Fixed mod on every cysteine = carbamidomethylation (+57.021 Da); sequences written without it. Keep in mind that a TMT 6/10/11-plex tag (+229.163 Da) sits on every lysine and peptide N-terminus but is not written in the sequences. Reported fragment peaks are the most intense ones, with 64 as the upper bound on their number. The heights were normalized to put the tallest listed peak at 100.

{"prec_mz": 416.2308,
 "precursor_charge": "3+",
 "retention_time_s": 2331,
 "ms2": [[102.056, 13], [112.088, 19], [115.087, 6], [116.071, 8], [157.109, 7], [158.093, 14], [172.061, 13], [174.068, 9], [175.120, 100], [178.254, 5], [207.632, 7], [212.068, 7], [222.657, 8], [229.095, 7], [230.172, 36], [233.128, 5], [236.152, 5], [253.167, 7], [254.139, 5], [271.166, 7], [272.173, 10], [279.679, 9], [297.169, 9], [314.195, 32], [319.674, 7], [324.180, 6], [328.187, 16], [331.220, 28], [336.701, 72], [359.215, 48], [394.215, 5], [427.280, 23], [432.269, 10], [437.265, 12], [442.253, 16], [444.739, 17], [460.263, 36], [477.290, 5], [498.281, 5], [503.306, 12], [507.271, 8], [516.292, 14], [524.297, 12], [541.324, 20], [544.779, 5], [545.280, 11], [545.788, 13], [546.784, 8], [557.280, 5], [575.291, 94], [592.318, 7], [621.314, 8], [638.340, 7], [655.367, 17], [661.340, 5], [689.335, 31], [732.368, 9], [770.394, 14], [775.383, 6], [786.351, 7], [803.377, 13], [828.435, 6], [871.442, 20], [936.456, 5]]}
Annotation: 175.12 is y1 +R, 331.22 is y2 +R, 222.66 is y3 2+ +L, 279.68 is y4 2+ +N, 336.70 is y5 2+ +N, 394.22 is y6 2+ +D, 444.74 is y7 2+ +T, 359.22 is b1 +E, 460.26 is b2 +T, 575.29 is b3 +D, 689.34 is b4 +N, 803.38 is b5 +N, 157.11 is y1-H2O, 158.09 is y1-NH3, 314.20 is y2-NH3, 427.28 is y3-NH3, 541.32 is y4-NH3, 271.17 is y4-NH3 2+, 655.37 is y5-NH3, 328.19 is y5-NH3 2+, 770.39 is y6-NH3, 871.44 is y7-NH3, 442.25 is b2-H2O, 557.28 is b3-H2O, 786.35 is b5-NH3, 432.27 is a2, 661.34 is a4, 775.38 is a5, 229.10 is int(NN), 498.28 is int(NNLR), 102.06 is imm. E, 112.09 is imm. R-NH3, 230.17 is tag ion
Potential peptides:
#1 ETDNNLRR - 0.99
Precursor error: +6.2 ppm
Matched intensity: 75%
Cleavages seen: 7 of 7
Species: Desulfitobacterium hafniense
Measured neutral mass: 1245.671 Da

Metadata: The specimen is from Desulfitobacterium hafniense DCB-2. Protease used: trypsin. The peptide ions were fragmented by HCD; the mass spectrometer was Orbitrap Fusion Lumos.